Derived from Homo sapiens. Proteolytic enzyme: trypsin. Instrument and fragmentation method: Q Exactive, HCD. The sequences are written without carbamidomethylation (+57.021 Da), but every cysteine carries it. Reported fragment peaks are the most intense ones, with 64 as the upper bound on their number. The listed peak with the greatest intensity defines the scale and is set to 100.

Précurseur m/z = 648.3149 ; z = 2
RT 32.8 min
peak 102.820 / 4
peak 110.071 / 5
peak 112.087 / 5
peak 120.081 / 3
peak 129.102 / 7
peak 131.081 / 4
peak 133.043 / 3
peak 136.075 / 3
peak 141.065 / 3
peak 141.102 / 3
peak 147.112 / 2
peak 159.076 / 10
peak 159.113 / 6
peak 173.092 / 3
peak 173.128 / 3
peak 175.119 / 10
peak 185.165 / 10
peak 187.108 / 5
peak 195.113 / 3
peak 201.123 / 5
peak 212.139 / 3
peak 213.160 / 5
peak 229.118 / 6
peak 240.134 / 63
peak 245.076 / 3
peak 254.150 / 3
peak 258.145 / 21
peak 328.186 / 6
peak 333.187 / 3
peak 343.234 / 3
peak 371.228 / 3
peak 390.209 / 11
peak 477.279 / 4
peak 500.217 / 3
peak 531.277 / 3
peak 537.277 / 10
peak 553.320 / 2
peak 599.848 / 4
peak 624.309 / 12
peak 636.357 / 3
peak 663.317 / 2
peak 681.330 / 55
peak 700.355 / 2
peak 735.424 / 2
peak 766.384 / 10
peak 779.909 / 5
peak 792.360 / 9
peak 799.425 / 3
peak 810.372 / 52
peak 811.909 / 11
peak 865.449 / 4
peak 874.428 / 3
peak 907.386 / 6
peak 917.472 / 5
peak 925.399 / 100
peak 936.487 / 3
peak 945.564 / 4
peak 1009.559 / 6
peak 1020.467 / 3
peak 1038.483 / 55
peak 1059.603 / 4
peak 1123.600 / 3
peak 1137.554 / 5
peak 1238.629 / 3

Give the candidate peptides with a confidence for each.
- ASVLDEGSFGGTR [99%]

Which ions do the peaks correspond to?
925.399 → y9
240.134 → b3-H2O
1038.483 → y10
681.330 → y7
810.372 → y8
258.145 → b3
624.309 → y6
390.209 → y4
185.165 → int VL-CO
159.076 → b2
537.277 → y5
175.119 → y1
792.360 → y8-H2O
328.186 → int VLD
159.113 → int SV-CO
229.118 → int LD
907.386 → y9-H2O
1137.554 → y11
201.123 → int LD-CO
213.160 → int VL
112.087 → R-NH3 immonium
187.108 → int SV
131.081 → a2
1020.467 → b11
343.234 → a4
245.076 → int DE
333.187 → y3
141.065 → b2-H2O
120.081 → F immonium
371.228 → b4
663.317 → y7-H2O

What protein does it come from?
Isoform 4 of Leucine-rich repeat flightless-interacting protein 1 (LRRFIP1, Q32MZ4-4), residues 164 to 176.

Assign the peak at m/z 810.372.
That peak, m/z 810.372, is y8: the last 8 residues (EGSFGGTR), charge 1+.

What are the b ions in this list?
b2, b3, b4 and b11.